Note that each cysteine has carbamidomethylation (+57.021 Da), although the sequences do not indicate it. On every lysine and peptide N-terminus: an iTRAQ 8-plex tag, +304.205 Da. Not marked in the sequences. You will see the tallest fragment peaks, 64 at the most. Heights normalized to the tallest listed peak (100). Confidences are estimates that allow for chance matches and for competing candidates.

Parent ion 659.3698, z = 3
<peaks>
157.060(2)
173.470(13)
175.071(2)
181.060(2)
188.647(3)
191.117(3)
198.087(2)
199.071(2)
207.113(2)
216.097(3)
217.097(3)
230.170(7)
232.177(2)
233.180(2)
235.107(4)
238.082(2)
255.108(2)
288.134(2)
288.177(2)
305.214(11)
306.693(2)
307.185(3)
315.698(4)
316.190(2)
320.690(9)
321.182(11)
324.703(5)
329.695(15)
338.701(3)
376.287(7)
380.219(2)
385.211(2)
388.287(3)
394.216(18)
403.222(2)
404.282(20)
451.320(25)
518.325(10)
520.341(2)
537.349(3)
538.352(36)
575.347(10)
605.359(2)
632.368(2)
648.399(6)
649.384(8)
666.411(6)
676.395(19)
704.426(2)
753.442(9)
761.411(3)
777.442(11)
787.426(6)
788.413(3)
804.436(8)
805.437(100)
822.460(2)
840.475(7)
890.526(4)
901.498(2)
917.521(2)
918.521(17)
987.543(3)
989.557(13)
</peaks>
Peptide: VNGTELAFSSQSK
Conf.: 99%
Theoretical neutral mass: 1975.0836 Da
Mass error: +2.0 ppm
Intensity explained: 71%
Backbone bonds with an ion: 12 of 12
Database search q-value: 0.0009
Source protein: Clustered mitochondria protein 1 (CLU1, Q03690)
Precursor neutral mass: 1975.088 Da
Peak annotations:
157.060,internal SS-H2O
175.071,internal SS
198.087,internal SQ-H2O
207.113,internal FS-CO
216.097,internal SQ
217.097,internal FS-H2O
235.107,internal FS
305.214,intact tag
324.703,y3-H2O^2
376.287,a1
404.282,b1
451.320,y1
518.325,b2
520.341,y2-H2O
538.352,y2
575.347,b3
648.399,y3-H2O
649.384,y3-NH3
666.411,y3
676.395,b4
753.442,y4
777.442,a5
787.426,b5-H2O
788.413,b5-NH3
805.437,b5
822.460,y5-H2O
840.475,y5
890.526,a6
901.498,b6-NH3
918.521,b6
987.543,y6
989.557,b7

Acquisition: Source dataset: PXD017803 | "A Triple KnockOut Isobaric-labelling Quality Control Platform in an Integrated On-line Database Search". Species of origin: Saccharomyces cerevisiae. The study presents a quality control platform for isobaric-tag (TMTpro) quantification built on a Triple Knock-Out yeast digest standard, in which knockout channels reveal ratio compression from ion interference. Labelled standard digests are acquired with different acquisition methods to compare interference and instrument performance. The protease here was trypsin. Fragmentation type: HCD.